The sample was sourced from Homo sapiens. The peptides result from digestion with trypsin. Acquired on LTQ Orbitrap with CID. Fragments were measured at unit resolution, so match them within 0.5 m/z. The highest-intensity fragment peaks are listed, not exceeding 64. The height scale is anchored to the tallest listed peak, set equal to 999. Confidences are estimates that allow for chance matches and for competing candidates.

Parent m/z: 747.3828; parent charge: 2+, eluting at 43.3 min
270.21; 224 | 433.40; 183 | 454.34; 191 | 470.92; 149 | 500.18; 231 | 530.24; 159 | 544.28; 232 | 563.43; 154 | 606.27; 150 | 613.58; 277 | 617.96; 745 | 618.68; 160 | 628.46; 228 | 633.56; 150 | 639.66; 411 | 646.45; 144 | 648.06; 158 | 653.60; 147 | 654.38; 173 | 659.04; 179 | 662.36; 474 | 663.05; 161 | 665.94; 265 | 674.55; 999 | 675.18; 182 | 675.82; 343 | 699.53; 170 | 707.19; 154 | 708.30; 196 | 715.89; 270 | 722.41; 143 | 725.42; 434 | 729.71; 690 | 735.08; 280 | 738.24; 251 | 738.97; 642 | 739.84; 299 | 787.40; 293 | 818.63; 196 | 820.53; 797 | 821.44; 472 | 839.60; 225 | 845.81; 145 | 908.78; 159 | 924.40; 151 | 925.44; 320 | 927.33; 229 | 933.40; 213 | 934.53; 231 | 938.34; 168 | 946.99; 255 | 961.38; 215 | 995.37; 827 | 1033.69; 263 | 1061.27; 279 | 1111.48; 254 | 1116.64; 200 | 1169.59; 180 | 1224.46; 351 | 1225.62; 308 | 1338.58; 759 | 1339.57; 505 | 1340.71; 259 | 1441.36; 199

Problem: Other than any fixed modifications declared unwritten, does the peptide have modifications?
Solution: None to report.

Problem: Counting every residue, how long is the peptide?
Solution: Length: 13 residues.

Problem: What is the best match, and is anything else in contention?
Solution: VAVNDAHLLQYNH (99%)

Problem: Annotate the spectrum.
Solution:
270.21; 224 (b3 or y2) | 433.40; 183 (?) | 454.34; 191 (?) | 470.92; 149 (?) | 500.18; 231 (?) | 530.24; 159 (?) | 544.28; 232 (?) | 563.43; 154 (?) | 606.27; 150 (?) | 613.58; 277 (?) | 617.96; 745 (?) | 618.68; 160 (?) | 628.46; 228 (?) | 633.56; 150 (?) | 639.66; 411 (?) | 646.45; 144 (?) | 648.06; 158 (?) | 653.60; 147 (?) | 654.38; 173 (?) | 659.04; 179 (?) | 662.36; 474 (y11(2+)) | 663.05; 161 (?) | 665.94; 265 (?) | 674.55; 999 (?) | 675.18; 182 (?) | 675.82; 343 (?) | 699.53; 170 (?) | 707.19; 154 (b7) | 708.30; 196 (?) | 715.89; 270 (?) | 722.41; 143 (?) | 725.42; 434 (?) | 729.71; 690 (?) | 735.08; 280 (?) | 738.24; 251 (p-H2O(2+)) | 738.97; 642 (?) | 739.84; 299 (?) | 787.40; 293 (y6) | 818.63; 196 (?) | 820.53; 797 (b8) | 821.44; 472 (b8 13C) | 839.60; 225 (?) | 845.81; 145 (?) | 908.78; 159 (?) | 924.40; 151 (y7) | 925.44; 320 (?) | 927.33; 229 (?) | 933.40; 213 (b9) | 934.53; 231 (?) | 938.34; 168 (?) | 946.99; 255 (?) | 961.38; 215 (?) | 995.37; 827 (y8) | 1033.69; 263 (?) | 1061.27; 279 (?) | 1111.48; 254 (?) | 1116.64; 200 (?) | 1169.59; 180 (?) | 1224.46; 351 (y10) | 1225.62; 308 (y10 13C) | 1338.58; 759 (b12) | 1339.57; 505 (b12 13C) | 1340.71; 259 (?) | 1441.36; 199 (?)

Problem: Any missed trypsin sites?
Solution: Zero missed sites.

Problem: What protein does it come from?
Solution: Galectin-3 (LGALS3, P17931), residues 211 to 223.